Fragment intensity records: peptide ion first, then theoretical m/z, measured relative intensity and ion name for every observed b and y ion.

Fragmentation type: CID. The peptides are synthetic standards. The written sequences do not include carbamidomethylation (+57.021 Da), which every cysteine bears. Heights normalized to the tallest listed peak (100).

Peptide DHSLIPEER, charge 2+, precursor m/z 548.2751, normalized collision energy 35
643.3409|100 = y5
843.4570|68 = y7
253.0931|53 = b2
530.2569|35 = y4
756.4250|34 = y6
490.7616|27 = y8++
453.2092|24 = b4
322.1741|23 = y5++
340.1252|18 = b3
304.1616|4 = y2
227.1082|1 = b4++
566.2933|1 = b5

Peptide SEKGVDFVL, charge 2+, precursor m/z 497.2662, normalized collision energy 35
431.7189|100 = b8++
862.4305|44 = b8
763.3621|27 = b7
382.1847|7 = b7++
616.2937|7 = b6
231.1703|5 = y2
777.4505|5 = y7
345.1768|4 = b3
649.3555|3 = y6
217.0819|2 = b2
378.2387|2 = y3

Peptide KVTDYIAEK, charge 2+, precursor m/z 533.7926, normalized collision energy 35
839.4146|100 = y7
938.4829|67 = y8
623.3399|52 = y5
444.2453|32 = b4
920.4724|18 = b8
347.1925|11 = y3
738.3668|10 = y6
791.4298|9 = b7
228.1707|8 = b2
720.3926|7 = b6
460.2766|6 = y4
276.1554|4 = y2
329.2183|2 = b3
607.3086|2 = b5

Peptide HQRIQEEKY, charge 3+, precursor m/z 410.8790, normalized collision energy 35
525.2780|100 = b8++
405.2056|99 = y6++
535.3099|83 = b4
461.2305|59 = b7++
547.2855|50 = y8++
182.0812|44 = y1
396.7092|33 = b6++
483.2562|16 = y7++
332.1879|13 = b5++
921.4537|10 = b7
310.1761|8 = y2
439.2187|7 = y3
266.1248|6 = b2
663.3685|6 = b5
792.4111|6 = b6
211.6166|4 = b3++
422.2259|3 = b3
568.2613|2 = y4
268.1586|1 = b4++
696.3199|1 = y5

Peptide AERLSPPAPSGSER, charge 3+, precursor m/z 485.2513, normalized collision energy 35
316.6536|100 = y6++
411.7271|53 = b8++
822.4468|45 = b8
632.2998|36 = y6
449.2249|25 = y9++
557.3042|13 = b5
376.2085|11 = b7++
448.2150|8 = y4
327.6821|7 = b6++
503.7694|7 = b10++
535.2471|7 = y5
460.2534|6 = b9++
627.3335|4 = y12++
703.3369|3 = y7
470.2722|2 = b4
800.3897|2 = y8
175.1190|1 = y1
201.0870|1 = b2
391.1936|1 = y3
532.2802|1 = b11++
640.3175|1 = b13++